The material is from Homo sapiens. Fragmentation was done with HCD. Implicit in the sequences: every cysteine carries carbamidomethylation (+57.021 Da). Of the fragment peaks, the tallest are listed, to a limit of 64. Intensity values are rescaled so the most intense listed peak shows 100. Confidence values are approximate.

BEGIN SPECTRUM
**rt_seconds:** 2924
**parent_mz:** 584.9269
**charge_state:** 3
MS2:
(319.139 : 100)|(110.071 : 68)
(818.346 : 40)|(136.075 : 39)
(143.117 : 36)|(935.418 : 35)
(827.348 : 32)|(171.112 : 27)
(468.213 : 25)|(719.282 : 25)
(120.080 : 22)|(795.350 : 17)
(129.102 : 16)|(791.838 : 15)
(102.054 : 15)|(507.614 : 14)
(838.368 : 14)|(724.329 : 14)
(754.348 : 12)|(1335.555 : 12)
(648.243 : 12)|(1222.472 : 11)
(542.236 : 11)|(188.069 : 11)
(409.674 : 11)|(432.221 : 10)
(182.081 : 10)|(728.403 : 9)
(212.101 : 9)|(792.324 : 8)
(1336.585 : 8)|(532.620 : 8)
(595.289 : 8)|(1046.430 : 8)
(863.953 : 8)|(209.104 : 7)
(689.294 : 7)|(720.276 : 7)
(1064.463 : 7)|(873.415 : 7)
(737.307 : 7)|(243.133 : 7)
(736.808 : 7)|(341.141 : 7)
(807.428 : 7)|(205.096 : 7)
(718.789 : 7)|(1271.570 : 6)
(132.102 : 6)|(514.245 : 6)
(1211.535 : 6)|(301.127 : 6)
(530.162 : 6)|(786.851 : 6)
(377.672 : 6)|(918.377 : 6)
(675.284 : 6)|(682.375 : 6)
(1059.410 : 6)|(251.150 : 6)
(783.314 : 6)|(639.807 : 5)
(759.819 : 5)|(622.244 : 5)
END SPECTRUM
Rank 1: VAM(+15.99)SHFEPNEYIHY (almost certain, 99%)
Modified residues: oxidation on M3
Precursor error: -1.4 ppm
Organism: Homo sapiens
Measured neutral mass: 1751.759 Da
Fragment ions: [(319.139, "y2"), (110.071, "imm. H"), (818.346, "b7"), (136.075, "imm. Y"), (143.117, "a2"), (935.418, "y7"), (827.348, "y13^2"), (171.112, "b2"), (468.213, "y7^2"), (120.080, "imm. F"), (795.350, "y13-CH4SO^2"), (791.838, "y12^2"), (102.054, "imm. E"), (838.368, "y6"), (724.329, "y5"), (754.348, "b7-CH4SO"), (542.236, "b5"), (409.674, "b7^2"), (432.221, "y3"), (182.081, "y1"), (212.101, "internal-PN"), (595.289, "y4"), (689.294, "b6"), (1064.463, "y8"), (341.141, "internal-EPN"), (514.245, "a5"), (1211.535, "y9"), (301.127, "y2-H2O"), (251.150, "internal-IH"), (783.314, "y12-NH3^2")]